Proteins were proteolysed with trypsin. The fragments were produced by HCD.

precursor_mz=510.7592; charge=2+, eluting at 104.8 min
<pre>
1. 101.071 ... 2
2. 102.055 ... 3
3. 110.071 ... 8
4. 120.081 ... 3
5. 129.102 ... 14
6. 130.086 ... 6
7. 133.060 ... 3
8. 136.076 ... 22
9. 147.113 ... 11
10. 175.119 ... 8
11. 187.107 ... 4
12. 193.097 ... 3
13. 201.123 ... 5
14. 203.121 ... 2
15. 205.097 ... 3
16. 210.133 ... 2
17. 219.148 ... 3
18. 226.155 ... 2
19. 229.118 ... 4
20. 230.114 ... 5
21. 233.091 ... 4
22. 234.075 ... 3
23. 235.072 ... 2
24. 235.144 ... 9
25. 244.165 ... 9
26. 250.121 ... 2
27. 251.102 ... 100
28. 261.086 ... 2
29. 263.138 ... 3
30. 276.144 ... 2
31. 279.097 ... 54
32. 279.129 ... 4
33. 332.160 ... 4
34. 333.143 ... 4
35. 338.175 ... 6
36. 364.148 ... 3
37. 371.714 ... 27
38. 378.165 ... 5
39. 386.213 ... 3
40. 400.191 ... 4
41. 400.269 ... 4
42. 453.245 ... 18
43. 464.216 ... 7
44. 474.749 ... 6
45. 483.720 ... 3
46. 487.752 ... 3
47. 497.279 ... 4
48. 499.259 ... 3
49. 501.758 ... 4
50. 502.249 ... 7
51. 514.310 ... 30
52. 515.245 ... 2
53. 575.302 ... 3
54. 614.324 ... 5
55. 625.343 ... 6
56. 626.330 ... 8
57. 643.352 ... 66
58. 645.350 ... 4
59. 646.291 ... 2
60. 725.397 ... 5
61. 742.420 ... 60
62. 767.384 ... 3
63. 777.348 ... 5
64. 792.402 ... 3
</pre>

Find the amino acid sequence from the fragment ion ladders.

The precursor has m/z 510.7592 and charge 2+, which gives a neutral mass of 1019.504 Da.

Reading from the C-terminal end, the y series starts at water plus a proton (19.018):
y1 147.113: +128.095 = K
y2 244.165: +97.052 = P
y3 400.269: +156.104 = R
y4 514.310: +114.041 = N
y5 643.352: +129.042 = E
y6 742.420: +99.068 = V
Going from the last y ion to the whole peptide (MH+): 278.09 = a gap that could be D + Y, or F + M, or M + M(+15.99)

In the b series, reading runs from the N-terminus and begins at a proton (1.007):
b2 279.097: +278.090 = a gap that could be D + Y, or F + M, or M + M(+15.99)
b3 378.165: +99.068 = V
b ion 777.348: +399.183 = unidentified residues
Subtracting water and the last b ion from MH+: 225.15 = a gap that could be K + P

That gives {278.090}VENRPK; these steps do not settle the rest.

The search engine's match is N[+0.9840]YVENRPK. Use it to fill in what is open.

N[+0.9840]Y accounts for the 278.090 gap (calc. 278.090).
Total: 1019.504 Da calculated, 1019.504 Da from the precursor.

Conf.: 99%
Assignments: 147.113: y1, 244.165: y2, 400.269: y3, 514.310: y4, 643.352: y5, 742.420: y6, 371.714: y6^2, 453.245: y7^2, 279.097: b2, 378.165: b3, 777.348: b6, 129.102: y1-18, 130.086: y1-17, 226.155: y2-18, 497.279: y4-17, 625.343: y5-18, 626.330: y5-17, 725.397: y6-17, 261.086: b2-18, 251.102: a2, 501.758: precursor-18^2, 502.249: precursor-17^2, 201.123: VE-28 internal, 229.118: VE internal, 235.144: YV-28 internal, 263.138: YV internal, 400.191: ENR internal, 499.259: VENR internal, 102.055: Imm-E, 136.076: Imm-Y